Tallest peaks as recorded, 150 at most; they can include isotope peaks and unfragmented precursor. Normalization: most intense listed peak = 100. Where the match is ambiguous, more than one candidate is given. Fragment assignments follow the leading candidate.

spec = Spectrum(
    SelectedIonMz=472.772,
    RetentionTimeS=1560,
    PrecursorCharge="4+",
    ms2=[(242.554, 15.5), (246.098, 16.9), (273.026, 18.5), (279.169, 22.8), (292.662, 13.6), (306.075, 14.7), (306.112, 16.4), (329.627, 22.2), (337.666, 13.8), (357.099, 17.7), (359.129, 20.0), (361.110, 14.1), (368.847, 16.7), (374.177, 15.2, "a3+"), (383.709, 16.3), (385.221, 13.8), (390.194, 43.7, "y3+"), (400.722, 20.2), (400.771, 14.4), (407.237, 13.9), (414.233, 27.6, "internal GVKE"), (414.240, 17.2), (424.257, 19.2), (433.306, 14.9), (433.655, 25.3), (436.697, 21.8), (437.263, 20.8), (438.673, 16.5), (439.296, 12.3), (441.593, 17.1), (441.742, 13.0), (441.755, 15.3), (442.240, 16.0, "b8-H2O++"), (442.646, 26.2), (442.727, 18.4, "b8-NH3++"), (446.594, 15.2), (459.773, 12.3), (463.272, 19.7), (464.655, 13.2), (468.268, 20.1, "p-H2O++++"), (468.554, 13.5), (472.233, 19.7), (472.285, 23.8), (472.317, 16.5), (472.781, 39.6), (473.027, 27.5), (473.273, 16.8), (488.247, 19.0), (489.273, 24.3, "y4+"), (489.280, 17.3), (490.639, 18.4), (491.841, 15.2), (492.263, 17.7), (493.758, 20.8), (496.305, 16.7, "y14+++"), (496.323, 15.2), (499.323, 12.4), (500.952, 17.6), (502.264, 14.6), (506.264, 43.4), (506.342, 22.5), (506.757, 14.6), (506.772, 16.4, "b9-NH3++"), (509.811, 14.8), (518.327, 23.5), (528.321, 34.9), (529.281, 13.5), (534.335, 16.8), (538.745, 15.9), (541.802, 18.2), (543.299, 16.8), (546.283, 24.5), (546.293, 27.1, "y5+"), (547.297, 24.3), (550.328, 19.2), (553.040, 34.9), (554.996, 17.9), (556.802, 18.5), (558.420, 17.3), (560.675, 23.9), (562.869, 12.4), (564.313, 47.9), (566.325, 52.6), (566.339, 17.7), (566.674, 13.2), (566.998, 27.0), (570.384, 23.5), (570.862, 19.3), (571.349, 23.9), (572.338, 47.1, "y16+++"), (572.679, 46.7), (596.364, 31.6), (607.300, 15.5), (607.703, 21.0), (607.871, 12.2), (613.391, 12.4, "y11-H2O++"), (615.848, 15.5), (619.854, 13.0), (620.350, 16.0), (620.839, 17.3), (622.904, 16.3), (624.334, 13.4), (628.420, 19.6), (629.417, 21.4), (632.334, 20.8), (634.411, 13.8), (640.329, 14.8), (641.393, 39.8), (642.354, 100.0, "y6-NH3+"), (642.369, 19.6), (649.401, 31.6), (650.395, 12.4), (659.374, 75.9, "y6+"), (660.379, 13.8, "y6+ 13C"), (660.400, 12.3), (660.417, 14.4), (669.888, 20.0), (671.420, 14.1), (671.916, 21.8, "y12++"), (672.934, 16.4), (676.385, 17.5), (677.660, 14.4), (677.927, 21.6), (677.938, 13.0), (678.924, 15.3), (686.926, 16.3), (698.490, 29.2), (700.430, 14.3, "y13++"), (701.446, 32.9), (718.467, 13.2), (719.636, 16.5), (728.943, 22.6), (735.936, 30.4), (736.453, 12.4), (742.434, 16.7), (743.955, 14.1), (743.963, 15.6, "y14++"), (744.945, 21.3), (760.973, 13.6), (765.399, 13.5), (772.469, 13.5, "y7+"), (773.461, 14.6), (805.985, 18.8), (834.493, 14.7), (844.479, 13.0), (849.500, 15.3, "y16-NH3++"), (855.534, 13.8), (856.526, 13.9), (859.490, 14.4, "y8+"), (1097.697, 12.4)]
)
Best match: [Acetyl]-MDLSGVKKKSLLGVKEN, 0.90
Modified residues: acetylation on the N-terminus | Calculated mass: 1887.0499 Da | Intensity explained: 19% | Bonds covered: 10 of 16 | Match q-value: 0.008 | Species: Mus musculus

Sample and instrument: Biological source: Mus musculus. No protease step here; the peptides were measured undigested. Instrument: timsTOF HT.